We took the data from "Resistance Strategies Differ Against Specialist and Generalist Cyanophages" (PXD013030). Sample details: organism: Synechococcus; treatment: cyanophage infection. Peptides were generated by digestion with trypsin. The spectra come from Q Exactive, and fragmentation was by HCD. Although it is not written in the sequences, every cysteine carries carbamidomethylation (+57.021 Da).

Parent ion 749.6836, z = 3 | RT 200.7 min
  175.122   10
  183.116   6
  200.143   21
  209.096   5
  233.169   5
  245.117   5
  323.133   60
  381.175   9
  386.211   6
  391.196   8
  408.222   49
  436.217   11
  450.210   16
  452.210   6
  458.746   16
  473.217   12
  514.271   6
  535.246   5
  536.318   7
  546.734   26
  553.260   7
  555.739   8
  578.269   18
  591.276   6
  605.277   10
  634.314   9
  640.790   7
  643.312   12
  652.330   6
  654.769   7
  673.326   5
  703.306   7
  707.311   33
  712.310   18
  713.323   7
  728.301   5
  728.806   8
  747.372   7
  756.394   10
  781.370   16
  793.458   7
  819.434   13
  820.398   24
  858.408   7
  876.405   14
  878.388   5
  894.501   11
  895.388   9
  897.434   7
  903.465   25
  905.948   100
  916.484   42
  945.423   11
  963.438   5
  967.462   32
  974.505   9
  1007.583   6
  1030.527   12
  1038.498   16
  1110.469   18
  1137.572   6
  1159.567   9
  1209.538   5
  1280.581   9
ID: YPTSGELQSM(+15.99)VAFLEQGAM(+15.99)R
Probability: 99%
Modifications: oxidation on M10 and oxidation on M19 | Chemical formula: C96H151N25O33S2 | Calculated mass: 2246.0348 Da | Mass error: -2.6 ppm | Share of listed intensity explained: 31% | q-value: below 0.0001 | Precursor neutral mass: 2246.029 Da
Interpreted peaks: y6 = 707.311 | y8 = 967.462 | y8-CH4SO = 903.465 | y7 = 820.398 | y5 = 578.269 | b10 = 1110.469 | y9 = 1038.498 | y4 = 450.210 | b8 = 876.405 | y6-CH4SO = 643.312 | b9-H2O = 945.423 | y7-CH4SO = 756.394 | y9-CH4SO = 974.505 | b12 = 1280.581 | y5-CH4SO = 514.271 | y4-CH4SO = 386.211 | y10 = 1137.572 | b9 = 963.438 | b11 = 1209.538